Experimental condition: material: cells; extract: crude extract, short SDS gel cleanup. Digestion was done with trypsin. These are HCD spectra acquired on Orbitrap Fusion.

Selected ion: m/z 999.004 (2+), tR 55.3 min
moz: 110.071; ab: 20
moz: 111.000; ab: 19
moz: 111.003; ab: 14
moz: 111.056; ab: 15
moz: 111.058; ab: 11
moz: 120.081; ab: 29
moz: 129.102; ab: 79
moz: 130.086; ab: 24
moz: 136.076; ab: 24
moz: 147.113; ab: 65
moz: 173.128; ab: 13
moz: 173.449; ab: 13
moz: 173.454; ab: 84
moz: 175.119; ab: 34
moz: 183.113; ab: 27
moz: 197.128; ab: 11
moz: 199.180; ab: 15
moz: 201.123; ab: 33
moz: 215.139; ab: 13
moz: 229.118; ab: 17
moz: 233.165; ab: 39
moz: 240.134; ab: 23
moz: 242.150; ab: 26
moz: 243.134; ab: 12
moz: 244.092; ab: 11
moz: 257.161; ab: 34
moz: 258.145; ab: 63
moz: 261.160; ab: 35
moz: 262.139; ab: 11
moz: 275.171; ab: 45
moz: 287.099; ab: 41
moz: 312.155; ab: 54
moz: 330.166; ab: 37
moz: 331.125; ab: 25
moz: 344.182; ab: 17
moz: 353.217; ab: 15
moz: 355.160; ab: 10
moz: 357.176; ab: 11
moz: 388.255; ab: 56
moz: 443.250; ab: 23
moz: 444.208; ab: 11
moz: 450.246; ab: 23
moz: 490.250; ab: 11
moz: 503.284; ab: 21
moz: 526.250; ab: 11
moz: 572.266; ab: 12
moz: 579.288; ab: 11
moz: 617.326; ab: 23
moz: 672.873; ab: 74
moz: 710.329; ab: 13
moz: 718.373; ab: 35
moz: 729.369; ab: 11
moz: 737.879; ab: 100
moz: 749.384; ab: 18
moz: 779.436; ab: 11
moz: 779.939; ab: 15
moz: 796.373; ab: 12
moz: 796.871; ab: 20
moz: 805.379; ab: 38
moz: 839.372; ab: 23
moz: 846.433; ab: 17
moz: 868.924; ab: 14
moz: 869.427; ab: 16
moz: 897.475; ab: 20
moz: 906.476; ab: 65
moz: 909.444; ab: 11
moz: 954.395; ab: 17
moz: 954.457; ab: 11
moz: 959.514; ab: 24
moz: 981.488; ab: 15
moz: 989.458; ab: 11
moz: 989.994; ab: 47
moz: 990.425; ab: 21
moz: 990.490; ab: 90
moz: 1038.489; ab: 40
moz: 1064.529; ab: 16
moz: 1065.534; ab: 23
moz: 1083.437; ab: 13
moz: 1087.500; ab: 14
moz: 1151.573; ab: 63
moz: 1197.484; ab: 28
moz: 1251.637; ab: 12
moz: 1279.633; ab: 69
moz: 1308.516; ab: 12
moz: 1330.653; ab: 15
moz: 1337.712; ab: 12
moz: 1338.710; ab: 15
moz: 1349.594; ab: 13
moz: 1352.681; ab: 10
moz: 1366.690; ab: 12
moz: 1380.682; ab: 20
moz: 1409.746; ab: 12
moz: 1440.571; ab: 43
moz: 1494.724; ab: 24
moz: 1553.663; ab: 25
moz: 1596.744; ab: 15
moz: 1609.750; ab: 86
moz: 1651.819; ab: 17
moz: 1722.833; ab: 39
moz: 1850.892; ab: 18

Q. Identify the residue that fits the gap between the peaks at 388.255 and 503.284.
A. For a gap of 115.029, the match is aspartate (D), with residue mass 115.027.

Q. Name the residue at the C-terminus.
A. It is lysine (K).

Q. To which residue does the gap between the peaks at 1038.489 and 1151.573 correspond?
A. The spacing of 113.084 matches leucine or isoleucine (L/I), whose residue mass is 113.084.

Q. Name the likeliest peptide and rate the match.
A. LFFDTREELQTNDLQK - almost certain, 99%

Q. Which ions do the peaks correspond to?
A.
y1	147.11
y2	275.17
y3	388.26
y4	503.28
y5	617.33
y6	718.37
y7	846.43
y8	959.51
y12^2	737.88
y14^2	868.92
b2	261.16
b7	909.44
b8	1038.49
b9	1151.57
b10	1279.63
b11	1380.68
b12	1494.72
b13	1609.75
b13^2	805.38
b14	1722.83
b15	1850.89
y1-18	129.10
y1-17	130.09
y2-18	257.16
y2-17	258.15
y12-17^2	729.37
b13-18^2	796.37
b13-17^2	796.87
a2	233.17
a10	1251.64
a11	1352.68
prec-18^2	989.99
prec-17^2	990.49
internal-DL-28	201.12
internal-EL-28	215.14
internal-DL	229.12
internal-LQ	242.15
internal-EL	243.13
internal-TND	331.13
internal-DLQ	357.18
internal-TNDL	444.21
imm F	120.08
y14^2 M+1	869.43

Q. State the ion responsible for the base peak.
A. The ion observed at m/z 737.879 is y12^2. It represents the last 12 residues (TREELQTNDLQK), charge 2+.